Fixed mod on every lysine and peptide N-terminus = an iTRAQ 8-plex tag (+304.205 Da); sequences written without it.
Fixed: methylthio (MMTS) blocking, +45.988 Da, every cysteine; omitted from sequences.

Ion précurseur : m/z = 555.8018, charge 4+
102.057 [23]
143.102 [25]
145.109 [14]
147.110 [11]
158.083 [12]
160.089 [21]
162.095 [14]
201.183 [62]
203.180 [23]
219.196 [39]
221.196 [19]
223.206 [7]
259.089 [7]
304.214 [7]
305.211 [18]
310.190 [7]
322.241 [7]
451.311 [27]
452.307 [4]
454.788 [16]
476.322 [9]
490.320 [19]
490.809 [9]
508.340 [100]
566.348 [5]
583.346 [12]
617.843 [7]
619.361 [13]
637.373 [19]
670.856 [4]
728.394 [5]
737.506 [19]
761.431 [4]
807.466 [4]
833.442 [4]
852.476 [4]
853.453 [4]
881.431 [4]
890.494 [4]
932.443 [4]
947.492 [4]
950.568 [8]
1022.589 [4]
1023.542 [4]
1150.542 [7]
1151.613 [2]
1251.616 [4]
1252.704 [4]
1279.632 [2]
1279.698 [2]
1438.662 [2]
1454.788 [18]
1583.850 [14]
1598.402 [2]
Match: KGNAEGSSDEEGK
ID confidence: 99%
PTMs: only the fixed ones
Cleavages seen: 9 of 12
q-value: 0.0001
Protein's organism: Homo sapiens
Observed mass: 2219.178 Da
Peak labels: 305.211 intact tag; 310.190 y_3-H2O++; 451.311 y_1+; 454.788 b_3++; 490.320 b_4++; 508.340 y_2+; 583.346 b_6++; 617.843 b_7-H2O++; 619.361 y_3-H2O+; 637.373 y_3+; 737.506 b_1+; 1252.704 b_7+; 1454.788 b_9+

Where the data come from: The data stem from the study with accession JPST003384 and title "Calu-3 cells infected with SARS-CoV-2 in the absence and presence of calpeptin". Organism of origin: Homo sapiens. Sample details: strain: Calu-3; material: cells. Digestion of the proteins employed trypsin. What were the spectra measured on? TripleTOF 5600.